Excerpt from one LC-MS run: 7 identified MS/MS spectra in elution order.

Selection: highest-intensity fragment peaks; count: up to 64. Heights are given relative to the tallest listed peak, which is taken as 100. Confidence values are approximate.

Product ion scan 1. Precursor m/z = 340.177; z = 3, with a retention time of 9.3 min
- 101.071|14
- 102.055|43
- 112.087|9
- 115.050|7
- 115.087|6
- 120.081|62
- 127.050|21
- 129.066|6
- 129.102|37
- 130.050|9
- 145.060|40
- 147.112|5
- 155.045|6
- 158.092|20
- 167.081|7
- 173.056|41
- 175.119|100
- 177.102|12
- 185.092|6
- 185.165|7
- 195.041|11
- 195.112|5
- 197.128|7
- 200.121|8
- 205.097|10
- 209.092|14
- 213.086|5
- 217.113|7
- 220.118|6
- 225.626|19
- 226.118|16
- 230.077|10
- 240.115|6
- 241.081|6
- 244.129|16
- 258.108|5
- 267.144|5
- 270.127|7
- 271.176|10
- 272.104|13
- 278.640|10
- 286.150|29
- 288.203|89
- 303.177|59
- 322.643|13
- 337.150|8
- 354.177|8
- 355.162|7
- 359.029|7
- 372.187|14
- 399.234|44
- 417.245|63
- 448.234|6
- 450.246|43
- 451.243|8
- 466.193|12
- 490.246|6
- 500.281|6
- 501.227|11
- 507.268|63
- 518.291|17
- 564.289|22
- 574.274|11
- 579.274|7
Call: DKQETELR
Confidence: 0.99
Modifications: none
Calculated monoisotopic mass: 1017.5091 Da
Explained intensity: 41%
Cleavages seen: 6 of 7
Source protein: Chorismate synthase (AXG93_1154s1170, A0A176WSY8)
Protein positions: 381-388
Taxon: Marchantia polymorpha
Fragment matches:
- 101.071|14 [Imm-Q]
- 102.055|43 [Imm-E]
- 112.087|9 [Imm-R-NH3]
- 115.050|7 [unassigned]
- 115.087|6 [unassigned]
- 120.081|62 [unassigned]
- 127.050|21 [unassigned]
- 129.066|6 [unassigned]
- 129.102|37 [unassigned]
- 130.050|9 [unassigned]
- 145.060|40 [unassigned]
- 147.112|5 [unassigned]
- 155.045|6 [unassigned]
- 158.092|20 [y1-NH3]
- 167.081|7 [unassigned]
- 173.056|41 [unassigned]
- 175.119|100 [y1]
- 177.102|12 [unassigned]
- 185.092|6 [unassigned]
- 185.165|7 [unassigned]
- 195.041|11 [unassigned]
- 195.112|5 [unassigned]
- 197.128|7 [unassigned]
- 200.121|8 [y3-H2O^2+]
- 205.097|10 [unassigned]
- 209.092|14 [unassigned]
- 213.086|5 [unassigned]
- 217.113|7 [unassigned]
- 220.118|6 [unassigned]
- 225.626|19 [unassigned]
- 226.118|16 [b2-H2O]
- 230.077|10 [unassigned]
- 240.115|6 [unassigned]
- 241.081|6 [unassigned]
- 244.129|16 [b2]
- 258.108|5 [unassigned]
- 267.144|5 [unassigned]
- 270.127|7 [unassigned]
- 271.176|10 [y2-NH3]
- 272.104|13 [unassigned]
- 278.640|10 [unassigned]
- 286.150|29 [unassigned]
- 288.203|89 [y2]
- 303.177|59 [unassigned]
- 322.643|13 [unassigned]
- 337.150|8 [unassigned]
- 354.177|8 [b3-H2O]
- 355.162|7 [b3-NH3]
- 359.029|7 [unassigned]
- 372.187|14 [b3]
- 399.234|44 [y3-H2O]
- 417.245|63 [y3]
- 448.234|6 [unassigned]
- 450.246|43 [unassigned]
- 451.243|8 [unassigned]
- 466.193|12 [unassigned]
- 490.246|6 [unassigned]
- 500.281|6 [y4-H2O]
- 501.227|11 [b4]
- 507.268|63 [unassigned]
- 518.291|17 [y4]
- 564.289|22 [unassigned]
- 574.274|11 [unassigned]
- 579.274|7 [unassigned]

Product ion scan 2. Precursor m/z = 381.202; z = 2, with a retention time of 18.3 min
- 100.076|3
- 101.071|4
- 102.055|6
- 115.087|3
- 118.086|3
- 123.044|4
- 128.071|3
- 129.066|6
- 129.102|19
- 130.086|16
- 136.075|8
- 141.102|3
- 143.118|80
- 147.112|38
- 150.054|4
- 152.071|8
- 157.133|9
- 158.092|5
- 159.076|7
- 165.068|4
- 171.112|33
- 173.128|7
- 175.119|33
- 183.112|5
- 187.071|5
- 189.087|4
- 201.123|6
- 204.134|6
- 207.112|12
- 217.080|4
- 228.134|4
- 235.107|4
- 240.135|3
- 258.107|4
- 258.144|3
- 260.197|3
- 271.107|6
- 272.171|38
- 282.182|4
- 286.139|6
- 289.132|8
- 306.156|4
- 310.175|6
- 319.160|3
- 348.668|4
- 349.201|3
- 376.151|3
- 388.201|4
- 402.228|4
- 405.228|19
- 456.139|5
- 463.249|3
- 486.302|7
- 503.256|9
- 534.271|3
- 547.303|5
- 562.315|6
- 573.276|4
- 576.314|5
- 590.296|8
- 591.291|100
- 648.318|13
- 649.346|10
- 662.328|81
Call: VAGEVMR
Confidence: 0.99
Modifications: none
Calculated monoisotopic mass: 760.3902 Da
Explained intensity: 56%
Cleavages seen: 6 of 6
Fragment matches:
- 100.076|3 [unassigned]
- 101.071|4 [int. AG-CO]
- 102.055|6 [Imm-E]
- 115.087|3 [unassigned]
- 118.086|3 [unassigned]
- 123.044|4 [unassigned]
- 128.071|3 [unassigned]
- 129.066|6 [int. AG]
- 129.102|19 [unassigned]
- 130.086|16 [unassigned]
- 136.075|8 [unassigned]
- 141.102|3 [unassigned]
- 143.118|80 [a2]
- 147.112|38 [unassigned]
- 150.054|4 [unassigned]
- 152.071|8 [unassigned]
- 157.133|9 [unassigned]
- 158.092|5 [y1-NH3]
- 159.076|7 [int. GE-CO]
- 165.068|4 [unassigned]
- 171.112|33 [b2]
- 173.128|7 [unassigned]
- 175.119|33 [y1]
- 183.112|5 [unassigned]
- 187.071|5 [int. GE]
- 189.087|4 [unassigned]
- 201.123|6 [unassigned]
- 204.134|6 [unassigned]
- 207.112|12 [unassigned]
- 217.080|4 [unassigned]
- 228.134|4 [b3]
- 235.107|4 [unassigned]
- 240.135|3 [unassigned]
- 258.107|4 [int. AGE]
- 258.144|3 [unassigned]
- 260.197|3 [unassigned]
- 271.107|6 [unassigned]
- 272.171|38 [unassigned]
- 282.182|4 [unassigned]
- 286.139|6 [int. GEV]
- 289.132|8 [y2-NH3]
- 306.156|4 [y2]
- 310.175|6 [unassigned]
- 319.160|3 [unassigned]
- 348.668|4 [unassigned]
- 349.201|3 [unassigned]
- 376.151|3 [unassigned]
- 388.201|4 [y3-NH3]
- 402.228|4 [unassigned]
- 405.228|19 [y3]
- 456.139|5 [unassigned]
- 463.249|3 [unassigned]
- 486.302|7 [unassigned]
- 503.256|9 [unassigned]
- 534.271|3 [y4]
- 547.303|5 [unassigned]
- 562.315|6 [unassigned]
- 573.276|4 [y5-H2O]
- 576.314|5 [unassigned]
- 590.296|8 [unassigned]
- 591.291|100 [y5]
- 648.318|13 [unassigned]
- 649.346|10 [unassigned]
- 662.328|81 [y6]

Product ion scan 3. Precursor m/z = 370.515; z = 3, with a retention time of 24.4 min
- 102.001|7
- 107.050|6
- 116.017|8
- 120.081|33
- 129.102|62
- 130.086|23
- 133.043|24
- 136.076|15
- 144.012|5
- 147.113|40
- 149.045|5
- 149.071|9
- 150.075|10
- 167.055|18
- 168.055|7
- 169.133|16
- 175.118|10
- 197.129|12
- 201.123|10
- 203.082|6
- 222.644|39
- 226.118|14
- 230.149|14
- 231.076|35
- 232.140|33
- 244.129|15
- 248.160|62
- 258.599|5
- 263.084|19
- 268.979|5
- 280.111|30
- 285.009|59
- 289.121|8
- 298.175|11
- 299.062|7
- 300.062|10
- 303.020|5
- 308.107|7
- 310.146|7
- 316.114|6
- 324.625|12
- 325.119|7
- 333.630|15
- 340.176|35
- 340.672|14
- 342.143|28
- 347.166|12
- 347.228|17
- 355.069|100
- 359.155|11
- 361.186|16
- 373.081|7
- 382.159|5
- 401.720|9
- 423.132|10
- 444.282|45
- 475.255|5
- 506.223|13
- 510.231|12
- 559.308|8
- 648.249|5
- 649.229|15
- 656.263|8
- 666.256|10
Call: C[Carbamidomethyl]FDKDPVTK
Confidence: 0.99
Modifications: carbamidomethylation on C1
Calculated monoisotopic mass: 1108.5223 Da
Explained intensity: 47%
Cleavages seen: 8 of 8
Fragment matches:
- 102.001|7 [unassigned]
- 107.050|6 [unassigned]
- 116.017|8 [unassigned]
- 120.081|33 [Imm-F]
- 129.102|62 [y1-H2O]
- 130.086|23 [y1-NH3]
- 133.043|24 [a1]
- 136.076|15 [unassigned]
- 144.012|5 [unassigned]
- 147.113|40 [y1]
- 149.045|5 [unassigned]
- 149.071|9 [unassigned]
- 150.075|10 [unassigned]
- 167.055|18 [unassigned]
- 168.055|7 [unassigned]
- 169.133|16 [unassigned]
- 175.118|10 [unassigned]
- 197.129|12 [unassigned]
- 201.123|10 [unassigned]
- 203.082|6 [unassigned]
- 222.644|39 [y4^2+]
- 226.118|14 [unassigned]
- 230.149|14 [y2-H2O]
- 231.076|35 [unassigned]
- 232.140|33 [unassigned]
- 244.129|15 [unassigned]
- 248.160|62 [y2]
- 258.599|5 [unassigned]
- 263.084|19 [unassigned]
- 268.979|5 [unassigned]
- 280.111|30 [a2]
- 285.009|59 [unassigned]
- 289.121|8 [unassigned]
- 298.175|11 [int. PVT]
- 299.062|7 [unassigned]
- 300.062|10 [unassigned]
- 303.020|5 [unassigned]
- 308.107|7 [b2]
- 310.146|7 [unassigned]
- 316.114|6 [unassigned]
- 324.625|12 [b5-H2O^2+]
- 325.119|7 [b5-NH3^2+]
- 333.630|15 [b5^2+]
- 340.176|35 [unassigned]
- 340.672|14 [unassigned]
- 342.143|28 [unassigned]
- 347.166|12 [unassigned]
- 347.228|17 [y3]
- 355.069|100 [unassigned]
- 359.155|11 [int. DKD]
- 361.186|16 [unassigned]
- 373.081|7 [unassigned]
- 382.159|5 [b6^2+]
- 401.720|9 [y7^2+]
- 423.132|10 [b3]
- 444.282|45 [y4]
- 475.255|5 [y8^2+]
- 506.223|13 [int. FDKD]
- 510.231|12 [unassigned]
- 559.308|8 [y5]
- 648.249|5 [b5-H2O]
- 649.229|15 [b5-NH3]
- 656.263|8 [unassigned]
- 666.256|10 [b5]

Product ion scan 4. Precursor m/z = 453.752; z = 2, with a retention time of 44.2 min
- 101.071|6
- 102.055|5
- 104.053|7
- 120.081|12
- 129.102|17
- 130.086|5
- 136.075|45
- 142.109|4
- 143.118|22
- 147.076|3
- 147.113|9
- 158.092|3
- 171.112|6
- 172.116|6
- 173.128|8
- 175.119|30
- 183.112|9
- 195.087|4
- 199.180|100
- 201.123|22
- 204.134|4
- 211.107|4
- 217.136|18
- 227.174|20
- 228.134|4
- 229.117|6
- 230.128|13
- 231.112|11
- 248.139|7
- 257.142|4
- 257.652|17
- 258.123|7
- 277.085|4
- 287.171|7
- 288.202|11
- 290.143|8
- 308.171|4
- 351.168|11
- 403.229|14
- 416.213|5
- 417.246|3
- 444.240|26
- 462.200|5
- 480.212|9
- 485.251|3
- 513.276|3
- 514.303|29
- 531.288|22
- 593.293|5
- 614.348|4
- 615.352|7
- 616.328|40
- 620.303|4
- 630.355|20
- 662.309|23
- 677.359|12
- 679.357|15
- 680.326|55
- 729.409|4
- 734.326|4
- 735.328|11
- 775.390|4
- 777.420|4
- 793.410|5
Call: LISLEM[Oxidation]GK
Confidence: 0.99
Modifications: oxidation on M6
Calculated monoisotopic mass: 905.4892 Da
Explained intensity: 41%
Cleavages seen: 7 of 7
Source protein: aldehyde dehydrogenase (NAD(+)) (AXG93_2782s1170, A0A176WSL2)
Protein positions: 103-110
Taxon: Marchantia polymorpha
Fragment matches:
- 101.071|6 [unassigned]
- 102.055|5 [Imm-E]
- 104.053|7 [Imm-M]
- 120.081|12 [unassigned]
- 129.102|17 [y1-H2O]
- 130.086|5 [y1-NH3]
- 136.075|45 [unassigned]
- 142.109|4 [unassigned]
- 143.118|22 [unassigned]
- 147.076|3 [unassigned]
- 147.113|9 [y1]
- 158.092|3 [unassigned]
- 171.112|6 [unassigned]
- 172.116|6 [unassigned]
- 173.128|8 [unassigned]
- 175.119|30 [unassigned]
- 183.112|9 [unassigned]
- 195.087|4 [unassigned]
- 199.180|100 [a2]
- 201.123|22 [unassigned]
- 204.134|4 [y2]
- 211.107|4 [unassigned]
- 217.136|18 [unassigned]
- 227.174|20 [b2]
- 228.134|4 [unassigned]
- 229.117|6 [unassigned]
- 230.128|13 [unassigned]
- 231.112|11 [unassigned]
- 248.139|7 [unassigned]
- 257.142|4 [unassigned]
- 257.652|17 [unassigned]
- 258.123|7 [unassigned]
- 277.085|4 [unassigned]
- 287.171|7 [y3-CH4SO]
- 288.202|11 [unassigned]
- 290.143|8 [unassigned]
- 308.171|4 [unassigned]
- 351.168|11 [y3]
- 403.229|14 [unassigned]
- 416.213|5 [y4-CH4SO]
- 417.246|3 [unassigned]
- 444.240|26 [unassigned]
- 462.200|5 [y4-H2O]
- 480.212|9 [y4]
- 485.251|3 [unassigned]
- 513.276|3 [unassigned]
- 514.303|29 [unassigned]
- 531.288|22 [unassigned]
- 593.293|5 [y5]
- 614.348|4 [unassigned]
- 615.352|7 [unassigned]
- 616.328|40 [y6-CH4SO]
- 620.303|4 [unassigned]
- 630.355|20 [unassigned]
- 662.309|23 [y6-H2O]
- 677.359|12 [unassigned]
- 679.357|15 [unassigned]
- 680.326|55 [y6]
- 729.409|4 [y7-CH4SO]
- 734.326|4 [unassigned]
- 735.328|11 [unassigned]
- 775.390|4 [unassigned]
- 777.420|4 [unassigned]
- 793.410|5 [y7]

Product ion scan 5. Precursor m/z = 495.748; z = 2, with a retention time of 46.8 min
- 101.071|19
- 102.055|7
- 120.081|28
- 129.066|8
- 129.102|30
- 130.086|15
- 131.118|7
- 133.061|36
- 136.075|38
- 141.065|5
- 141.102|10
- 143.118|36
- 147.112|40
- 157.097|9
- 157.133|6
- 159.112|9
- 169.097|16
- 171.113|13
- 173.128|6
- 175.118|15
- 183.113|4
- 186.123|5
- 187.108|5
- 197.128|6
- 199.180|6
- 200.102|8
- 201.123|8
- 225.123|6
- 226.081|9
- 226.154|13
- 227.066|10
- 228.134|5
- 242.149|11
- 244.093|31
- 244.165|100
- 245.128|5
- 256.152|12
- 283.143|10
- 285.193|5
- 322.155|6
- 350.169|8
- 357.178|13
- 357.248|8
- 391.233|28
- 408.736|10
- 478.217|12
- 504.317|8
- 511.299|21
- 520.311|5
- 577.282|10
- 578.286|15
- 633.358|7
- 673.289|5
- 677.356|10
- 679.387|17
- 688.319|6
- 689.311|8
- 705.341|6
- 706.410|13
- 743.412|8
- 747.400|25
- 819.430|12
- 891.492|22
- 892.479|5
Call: DQNEIFPK
Confidence: 0.99
Modifications: none
Calculated monoisotopic mass: 989.4818 Da
Explained intensity: 42%
Cleavages seen: 6 of 7
Source protein: Bet v I/Major latex protein domain-containing protein (AXG93_4776s1230, A0A176VSB3)
Protein positions: 144-151
Taxon: Marchantia polymorpha
Fragment matches:
- 101.071|19 [Imm-Q]
- 102.055|7 [Imm-E]
- 120.081|28 [Imm-F]
- 129.066|8 [unassigned]
- 129.102|30 [y1-H2O]
- 130.086|15 [y1-NH3]
- 131.118|7 [unassigned]
- 133.061|36 [unassigned]
- 136.075|38 [unassigned]
- 141.065|5 [unassigned]
- 141.102|10 [unassigned]
- 143.118|36 [unassigned]
- 147.112|40 [y1]
- 157.097|9 [unassigned]
- 157.133|6 [unassigned]
- 159.112|9 [unassigned]
- 169.097|16 [unassigned]
- 171.113|13 [unassigned]
- 173.128|6 [unassigned]
- 175.118|15 [unassigned]
- 183.113|4 [unassigned]
- 186.123|5 [unassigned]
- 187.108|5 [unassigned]
- 197.128|6 [unassigned]
- 199.180|6 [unassigned]
- 200.102|8 [unassigned]
- 201.123|8 [unassigned]
- 225.123|6 [unassigned]
- 226.081|9 [b2-H2O]
- 226.154|13 [y2-H2O]
- 227.066|10 [b2-NH3]
- 228.134|5 [unassigned]
- 242.149|11 [unassigned]
- 244.093|31 [b2]
- 244.165|100 [y2]
- 245.128|5 [unassigned]
- 256.152|12 [unassigned]
- 283.143|10 [unassigned]
- 285.193|5 [unassigned]
- 322.155|6 [unassigned]
- 350.169|8 [unassigned]
- 357.178|13 [int. NEI]
- 357.248|8 [unassigned]
- 391.233|28 [y3]
- 408.736|10 [unassigned]
- 478.217|12 [unassigned]
- 504.317|8 [y4]
- 511.299|21 [unassigned]
- 520.311|5 [unassigned]
- 577.282|10 [unassigned]
- 578.286|15 [unassigned]
- 633.358|7 [y5]
- 673.289|5 [unassigned]
- 677.356|10 [unassigned]
- 679.387|17 [unassigned]
- 688.319|6 [unassigned]
- 689.311|8 [unassigned]
- 705.341|6 [unassigned]
- 706.410|13 [unassigned]
- 743.412|8 [unassigned]
- 747.400|25 [y6]
- 819.430|12 [unassigned]
- 891.492|22 [unassigned]
- 892.479|5 [unassigned]
Further peaks fit a co-eluting peptide: VGQSVYLPK (2+, m/z 495.78): b2 157.097, y3 357.248, y4 520.311, y6 706.410, y8 891.492

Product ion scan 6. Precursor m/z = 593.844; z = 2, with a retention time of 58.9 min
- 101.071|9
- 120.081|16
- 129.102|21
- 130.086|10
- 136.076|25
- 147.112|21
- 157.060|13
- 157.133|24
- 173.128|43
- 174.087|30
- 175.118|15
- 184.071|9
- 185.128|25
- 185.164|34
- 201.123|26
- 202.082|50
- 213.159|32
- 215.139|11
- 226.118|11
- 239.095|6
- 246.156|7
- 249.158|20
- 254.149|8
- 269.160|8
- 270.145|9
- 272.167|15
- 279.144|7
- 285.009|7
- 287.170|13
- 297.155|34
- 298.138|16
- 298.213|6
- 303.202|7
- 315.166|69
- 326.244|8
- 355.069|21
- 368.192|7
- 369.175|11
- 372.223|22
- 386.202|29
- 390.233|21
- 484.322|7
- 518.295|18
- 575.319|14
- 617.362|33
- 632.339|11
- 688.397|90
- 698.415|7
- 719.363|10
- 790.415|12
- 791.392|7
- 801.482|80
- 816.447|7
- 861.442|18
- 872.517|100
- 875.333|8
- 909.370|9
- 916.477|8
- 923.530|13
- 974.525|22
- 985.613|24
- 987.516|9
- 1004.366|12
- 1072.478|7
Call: NSLALAVQSGVK
Confidence: 0.99
Modifications: none
Calculated monoisotopic mass: 1185.6717 Da
Explained intensity: 63%
Cleavages seen: 9 of 11
Fragment matches:
- 101.071|9 [Imm-Q]
- 120.081|16 [unassigned]
- 129.102|21 [y1-H2O]
- 130.086|10 [y1-NH3]
- 136.076|25 [unassigned]
- 147.112|21 [y1]
- 157.060|13 [unassigned]
- 157.133|24 [int. LA-CO]
- 173.128|43 [int. SL-CO]
- 174.087|30 [a2]
- 175.118|15 [unassigned]
- 184.071|9 [b2-H2O]
- 185.128|25 [int. LA]
- 185.164|34 [unassigned]
- 201.123|26 [int. SL]
- 202.082|50 [b2]
- 213.159|32 [unassigned]
- 215.139|11 [unassigned]
- 226.118|11 [unassigned]
- 239.095|6 [unassigned]
- 246.156|7 [unassigned]
- 249.158|20 [unassigned]
- 254.149|8 [unassigned]
- 269.160|8 [unassigned]
- 270.145|9 [unassigned]
- 272.167|15 [unassigned]
- 279.144|7 [unassigned]
- 285.009|7 [unassigned]
- 287.170|13 [a3]
- 297.155|34 [b3-H2O]
- 298.138|16 [b3-NH3]
- 298.213|6 [int. LAL]
- 303.202|7 [y3]
- 315.166|69 [b3]
- 326.244|8 [unassigned]
- 355.069|21 [unassigned]
- 368.192|7 [b4-H2O]
- 369.175|11 [b4-NH3]
- 372.223|22 [y4-H2O]
- 386.202|29 [b4]
- 390.233|21 [y4]
- 484.322|7 [unassigned]
- 518.295|18 [y5]
- 575.319|14 [unassigned]
- 617.362|33 [y6]
- 632.339|11 [unassigned]
- 688.397|90 [y7]
- 698.415|7 [unassigned]
- 719.363|10 [unassigned]
- 790.415|12 [unassigned]
- 791.392|7 [unassigned]
- 801.482|80 [y8]
- 816.447|7 [unassigned]
- 861.442|18 [unassigned]
- 872.517|100 [y9]
- 875.333|8 [unassigned]
- 909.370|9 [unassigned]
- 916.477|8 [unassigned]
- 923.530|13 [unassigned]
- 974.525|22 [unassigned]
- 985.613|24 [unassigned]
- 987.516|9 [unassigned]
- 1004.366|12 [unassigned]
- 1072.478|7 [unassigned]

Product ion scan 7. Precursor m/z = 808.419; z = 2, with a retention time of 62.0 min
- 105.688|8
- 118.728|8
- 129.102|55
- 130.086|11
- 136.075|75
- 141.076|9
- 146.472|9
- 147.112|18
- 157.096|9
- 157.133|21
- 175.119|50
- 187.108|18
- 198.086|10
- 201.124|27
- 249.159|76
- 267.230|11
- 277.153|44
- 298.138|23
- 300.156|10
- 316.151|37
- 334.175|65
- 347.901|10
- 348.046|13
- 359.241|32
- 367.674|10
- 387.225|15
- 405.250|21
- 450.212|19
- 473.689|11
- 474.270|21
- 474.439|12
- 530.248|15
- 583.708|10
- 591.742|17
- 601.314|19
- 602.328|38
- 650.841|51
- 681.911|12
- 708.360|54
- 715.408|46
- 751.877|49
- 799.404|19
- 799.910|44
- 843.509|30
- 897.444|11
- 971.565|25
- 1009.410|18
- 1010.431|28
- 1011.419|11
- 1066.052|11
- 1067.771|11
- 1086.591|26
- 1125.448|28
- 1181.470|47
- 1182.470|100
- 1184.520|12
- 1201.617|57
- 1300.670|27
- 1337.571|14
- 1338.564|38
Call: LSDVDDQKLQDALR
Confidence: 0.99
Modifications: none
Calculated monoisotopic mass: 1614.8213 Da
Explained intensity: 43%
Cleavages seen: 12 of 13
Fragment matches:
- 105.688|8 [unassigned]
- 118.728|8 [unassigned]
- 129.102|55 [unassigned]
- 130.086|11 [unassigned]
- 136.075|75 [unassigned]
- 141.076|9 [unassigned]
- 146.472|9 [unassigned]
- 147.112|18 [unassigned]
- 157.096|9 [unassigned]
- 157.133|21 [unassigned]
- 175.119|50 [y1]
- 187.108|18 [unassigned]
- 198.086|10 [unassigned]
- 201.124|27 [b2]
- 249.159|76 [unassigned]
- 267.230|11 [unassigned]
- 277.153|44 [unassigned]
- 298.138|23 [b3-H2O]
- 300.156|10 [int. DAL]
- 316.151|37 [b3]
- 334.175|65 [unassigned]
- 347.901|10 [unassigned]
- 348.046|13 [unassigned]
- 359.241|32 [y3]
- 367.674|10 [unassigned]
- 387.225|15 [unassigned]
- 405.250|21 [unassigned]
- 450.212|19 [unassigned]
- 473.689|11 [unassigned]
- 474.270|21 [y4]
- 474.439|12 [unassigned]
- 530.248|15 [b5]
- 583.708|10 [unassigned]
- 591.742|17 [unassigned]
- 601.314|19 [y10^2+]
- 602.328|38 [y5]
- 650.841|51 [y11^2+]
- 681.911|12 [unassigned]
- 708.360|54 [y12^2+]
- 715.408|46 [y6]
- 751.877|49 [y13^2+]
- 799.404|19 [p-H2O^2+]
- 799.910|44 [p-NH3^2+]
- 843.509|30 [y7]
- 897.444|11 [unassigned]
- 971.565|25 [y8]
- 1009.410|18 [unassigned]
- 1010.431|28 [unassigned]
- 1011.419|11 [unassigned]
- 1066.052|11 [unassigned]
- 1067.771|11 [unassigned]
- 1086.591|26 [y9]
- 1125.448|28 [unassigned]
- 1181.470|47 [unassigned]
- 1182.470|100 [unassigned]
- 1184.520|12 [unassigned]
- 1201.617|57 [y10]
- 1300.670|27 [y11]
- 1337.571|14 [unassigned]
- 1338.564|38 [unassigned]

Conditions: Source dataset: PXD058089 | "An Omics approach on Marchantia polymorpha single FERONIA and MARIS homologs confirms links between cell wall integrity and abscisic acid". The biological source of the sample is Marchantia polymorpha. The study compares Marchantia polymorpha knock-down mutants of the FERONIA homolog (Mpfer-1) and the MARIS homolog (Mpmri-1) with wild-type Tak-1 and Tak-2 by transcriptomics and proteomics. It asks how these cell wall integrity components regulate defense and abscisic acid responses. Sample conditions: run type: fraction series; material: thallus with rhizoids; pooled conditions: Tak-1, Tak-2, Mpfer-1, Mpmri-1; extract: strong cation exchange fractionation; fraction: SCX fraction 6. The proteins had been digested by trypsin. Acquisition details: instrument Q Exactive Plus, fragmentation HCD.